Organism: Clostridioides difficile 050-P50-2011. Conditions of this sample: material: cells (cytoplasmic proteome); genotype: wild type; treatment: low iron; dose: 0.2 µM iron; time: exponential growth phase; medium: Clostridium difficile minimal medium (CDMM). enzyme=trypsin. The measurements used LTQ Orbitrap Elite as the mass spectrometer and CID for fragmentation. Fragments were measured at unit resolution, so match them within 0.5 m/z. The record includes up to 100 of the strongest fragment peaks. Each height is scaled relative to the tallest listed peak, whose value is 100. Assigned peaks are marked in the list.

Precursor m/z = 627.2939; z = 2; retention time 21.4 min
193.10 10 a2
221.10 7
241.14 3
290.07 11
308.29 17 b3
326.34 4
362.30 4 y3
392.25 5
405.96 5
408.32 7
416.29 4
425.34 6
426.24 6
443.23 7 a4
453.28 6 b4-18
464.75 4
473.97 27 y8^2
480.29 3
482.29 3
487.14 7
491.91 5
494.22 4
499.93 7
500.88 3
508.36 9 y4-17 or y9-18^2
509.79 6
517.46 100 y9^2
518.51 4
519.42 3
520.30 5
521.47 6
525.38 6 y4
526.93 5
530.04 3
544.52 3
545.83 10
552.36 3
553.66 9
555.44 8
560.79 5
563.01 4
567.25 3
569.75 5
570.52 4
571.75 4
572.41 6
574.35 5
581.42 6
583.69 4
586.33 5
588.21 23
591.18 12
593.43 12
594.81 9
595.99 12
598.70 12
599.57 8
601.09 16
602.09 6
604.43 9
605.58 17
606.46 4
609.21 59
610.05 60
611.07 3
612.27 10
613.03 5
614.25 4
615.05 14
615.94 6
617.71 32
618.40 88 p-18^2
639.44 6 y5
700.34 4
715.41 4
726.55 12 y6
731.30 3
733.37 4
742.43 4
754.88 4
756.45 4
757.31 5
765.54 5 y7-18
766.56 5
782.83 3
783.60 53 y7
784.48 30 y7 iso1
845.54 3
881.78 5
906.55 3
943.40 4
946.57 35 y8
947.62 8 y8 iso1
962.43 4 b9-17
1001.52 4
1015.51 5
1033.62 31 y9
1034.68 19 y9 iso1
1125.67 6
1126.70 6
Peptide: GYSYGSNYSKK
Confidence in the match: 0.99
Matched intensity: 44% | Backbone bonds with an ion: 7 of 10 | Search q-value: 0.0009